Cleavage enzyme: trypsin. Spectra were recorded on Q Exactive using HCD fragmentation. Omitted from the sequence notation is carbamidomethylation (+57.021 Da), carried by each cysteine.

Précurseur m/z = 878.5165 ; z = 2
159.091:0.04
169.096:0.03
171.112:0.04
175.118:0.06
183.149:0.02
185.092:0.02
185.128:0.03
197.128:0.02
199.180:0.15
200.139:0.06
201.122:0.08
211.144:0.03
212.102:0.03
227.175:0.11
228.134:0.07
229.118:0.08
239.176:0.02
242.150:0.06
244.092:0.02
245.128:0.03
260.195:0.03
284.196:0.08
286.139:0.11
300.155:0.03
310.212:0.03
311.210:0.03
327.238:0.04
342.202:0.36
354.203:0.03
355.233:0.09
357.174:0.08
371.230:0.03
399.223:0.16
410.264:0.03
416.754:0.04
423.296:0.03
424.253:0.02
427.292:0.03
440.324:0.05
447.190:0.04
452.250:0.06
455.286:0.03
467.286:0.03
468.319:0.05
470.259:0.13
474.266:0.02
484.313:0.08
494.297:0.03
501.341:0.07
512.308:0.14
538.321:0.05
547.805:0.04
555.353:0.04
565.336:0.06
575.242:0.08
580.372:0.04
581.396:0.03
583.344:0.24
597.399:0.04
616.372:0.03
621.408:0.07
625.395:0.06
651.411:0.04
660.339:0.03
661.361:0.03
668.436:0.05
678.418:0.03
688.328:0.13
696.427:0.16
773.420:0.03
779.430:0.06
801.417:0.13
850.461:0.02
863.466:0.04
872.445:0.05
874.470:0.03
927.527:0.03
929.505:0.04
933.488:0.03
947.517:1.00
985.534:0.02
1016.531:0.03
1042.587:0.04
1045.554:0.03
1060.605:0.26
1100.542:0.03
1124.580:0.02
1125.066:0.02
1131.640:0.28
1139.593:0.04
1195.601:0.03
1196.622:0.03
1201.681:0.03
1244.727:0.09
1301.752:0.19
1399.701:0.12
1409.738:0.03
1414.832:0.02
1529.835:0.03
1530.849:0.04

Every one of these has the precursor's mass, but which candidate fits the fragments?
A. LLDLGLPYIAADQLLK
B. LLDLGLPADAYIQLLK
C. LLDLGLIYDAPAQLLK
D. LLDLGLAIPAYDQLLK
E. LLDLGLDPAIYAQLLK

Answer D: LLDLGLAIPAYDQLLK. Series b and y, matched ions: 13 for A, 12 for B, 12 for C, 19 for D and 12 for E.

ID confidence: 0.99
Fragment matches:
* 260.195 = y2
* 501.341 = y4
* 616.372 = y5
* 779.430 = y6
* 850.461 = y7
* 947.517 = y8
* 474.266 = y8++
* 1060.605 = y9
* 1131.640 = y10
* 1244.727 = y11
* 1301.752 = y12
* 1414.832 = y13
* 1529.835 = y14
* 227.175 = b2
* 342.202 = b3
* 455.286 = b4
* 512.308 = b5
* 625.395 = b6
* 696.427 = b7
* 484.313 = y4-NH3
* 929.505 = y8-H2O
* 1042.587 = y9-H2O
* 494.297 = b5-H2O
* 678.418 = b7-H2O
* 199.180 = a2
* 427.292 = a4
* 597.399 = a6
* 668.436 = a7
* 169.096 = PA internal
* 171.112 = LG internal
* 183.149 = IP-CO internal
* 185.128 = LA internal
* 201.122 = LD-CO internal
* 211.144 = IP internal
* 229.118 = LD internal
* 242.150 = QL internal
* 244.092 = DQ internal
* 284.196 = LGL internal
* 286.139 = DLG internal
* 355.233 = QLL internal
* 357.174 = DQL internal
* 399.223 = LDLG internal
* 447.190 = PAYD internal
* 470.259 = DQLL internal
* 575.242 = PAYDQ internal
* 688.328 = PAYDQL internal
* 1530.849 = y14 iso1